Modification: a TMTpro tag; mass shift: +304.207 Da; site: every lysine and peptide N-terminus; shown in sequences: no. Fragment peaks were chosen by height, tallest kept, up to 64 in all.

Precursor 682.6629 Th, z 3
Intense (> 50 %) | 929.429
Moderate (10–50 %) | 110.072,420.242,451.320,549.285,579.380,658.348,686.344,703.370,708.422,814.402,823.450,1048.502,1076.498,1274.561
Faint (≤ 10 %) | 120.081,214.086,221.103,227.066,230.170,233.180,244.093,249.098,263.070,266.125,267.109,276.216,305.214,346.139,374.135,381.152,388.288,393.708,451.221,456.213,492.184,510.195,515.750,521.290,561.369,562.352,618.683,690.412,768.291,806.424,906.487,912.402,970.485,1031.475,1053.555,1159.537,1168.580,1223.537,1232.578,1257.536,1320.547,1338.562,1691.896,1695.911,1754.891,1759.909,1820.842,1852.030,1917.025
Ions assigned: 110.07 = H immonium, 120.08 = F immonium, 244.09 = internal QD, 249.10 = internal EH-H2O, 263.07 = internal M[Oxidation]D, 266.13 = internal HQ, 267.11 = internal EH, 305.21 = intact tag, 381.15 = internal HQD, 420.24 = b1, 451.32 = y1, 456.21 = b5-H2O^2, 510.20 = internal EHQD, 521.29 = a2, 549.29 = b2, 561.37 = y2-H2O, 562.35 = y2-NH3, 579.38 = y2, 658.35 = a3, 686.34 = b3, 690.41 = y3-H2O, 708.42 = y3, 806.42 = y4-NH3, 814.40 = b4, 823.45 = y4, 906.49 = y5-CH4SO, 912.40 = b5-NH3, 929.43 = b5, 970.49 = y5, 1048.50 = a6, 1053.56 = y6-CH4SO, 1076.50 = b6, 1159.54 = b7-CH4SO, 1168.58 = y7-CH4SO, 1223.54 = b7, 1232.58 = y7, 1274.56 = b8-CH4SO, 1320.55 = b8-H2O, 1338.56 = b8
Best hit: DEHQDFM[Oxidation]DEQK
Confidence in the match: near certain, 99%
Could also be: n/a
Mods: oxidation on M7 | Precursor error: +0.6 ppm | Share of listed intensity explained: 84% | Bonds covered: 10 of 10 | Observed mass: 2044.967 Da

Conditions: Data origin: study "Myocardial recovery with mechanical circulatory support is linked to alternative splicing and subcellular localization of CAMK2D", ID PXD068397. Sample species: Homo sapiens. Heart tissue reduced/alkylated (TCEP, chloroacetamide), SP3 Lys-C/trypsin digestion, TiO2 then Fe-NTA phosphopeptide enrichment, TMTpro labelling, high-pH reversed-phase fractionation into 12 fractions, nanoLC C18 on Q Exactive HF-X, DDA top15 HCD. The enzyme used for digestion was trypsin. Spectra were acquired on Q Exactive HF-X. Processing: isotope clusters collapsed and converted to charge 1; other peaks left as measured.